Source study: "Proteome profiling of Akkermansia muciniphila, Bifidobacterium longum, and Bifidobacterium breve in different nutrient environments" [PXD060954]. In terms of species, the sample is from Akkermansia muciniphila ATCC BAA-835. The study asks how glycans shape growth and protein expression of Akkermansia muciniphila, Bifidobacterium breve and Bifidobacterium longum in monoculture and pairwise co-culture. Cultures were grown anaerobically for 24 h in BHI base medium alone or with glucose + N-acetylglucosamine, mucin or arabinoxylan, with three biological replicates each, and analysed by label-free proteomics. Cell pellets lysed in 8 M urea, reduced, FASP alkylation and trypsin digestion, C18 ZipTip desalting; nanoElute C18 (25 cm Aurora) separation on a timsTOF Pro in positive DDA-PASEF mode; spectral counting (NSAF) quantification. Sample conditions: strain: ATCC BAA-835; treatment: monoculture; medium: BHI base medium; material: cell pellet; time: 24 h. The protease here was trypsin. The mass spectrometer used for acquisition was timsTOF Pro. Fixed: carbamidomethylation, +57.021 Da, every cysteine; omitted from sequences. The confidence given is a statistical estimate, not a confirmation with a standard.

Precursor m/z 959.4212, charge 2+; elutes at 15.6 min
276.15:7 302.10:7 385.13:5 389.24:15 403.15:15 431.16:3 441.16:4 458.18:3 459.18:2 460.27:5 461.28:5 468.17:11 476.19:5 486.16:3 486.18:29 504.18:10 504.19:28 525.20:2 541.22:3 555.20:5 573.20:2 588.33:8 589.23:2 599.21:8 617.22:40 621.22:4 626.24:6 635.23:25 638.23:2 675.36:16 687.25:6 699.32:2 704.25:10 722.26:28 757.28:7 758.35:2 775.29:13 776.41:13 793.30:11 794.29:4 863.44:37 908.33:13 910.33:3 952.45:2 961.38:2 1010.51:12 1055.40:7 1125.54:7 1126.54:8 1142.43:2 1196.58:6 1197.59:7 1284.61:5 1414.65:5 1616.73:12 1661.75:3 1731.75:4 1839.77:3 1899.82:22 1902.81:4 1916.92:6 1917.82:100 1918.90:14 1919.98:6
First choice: DADTTMSADFSTSQALEK (confidence 0.99)
Formula: C78H124N20O34S
Error: -1.6 ppm
Share of listed intensity explained: 76%
Bonds covered: 15 of 17
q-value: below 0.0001
Protein: non-specific protein-tyrosine kinase (Amuc_2078, B2UPB6)
Species: Akkermansia muciniphila
Neutral mass: 1916.828 Da
Residues whose order the peaks leave open: D1-A2, E17-K18
Ion assignments:
1917.82 prec
617.22 b6-H2O
863.44 y8
486.18 b5-H2O
722.26 b7
504.19 b5
635.23 b6
675.36 y6
389.24 y3
403.15 b4
908.33 b9
775.29 b8-H2O
776.41 y7
1010.51 y9
1616.73 y15
793.30 b8
704.25 b7-H2O
588.33 y5
1126.54 y10 M+1
302.10 b3
1125.54 y10
1055.40 b10
276.15 y2
1197.59 y11 M+1
1196.58 y11
476.19 a5
1414.65 y13
385.13 b4-H2O
460.27 y4
1731.75 y16
758.35 y14(2+)
699.32 y13-NH3(2+)
1142.43 b11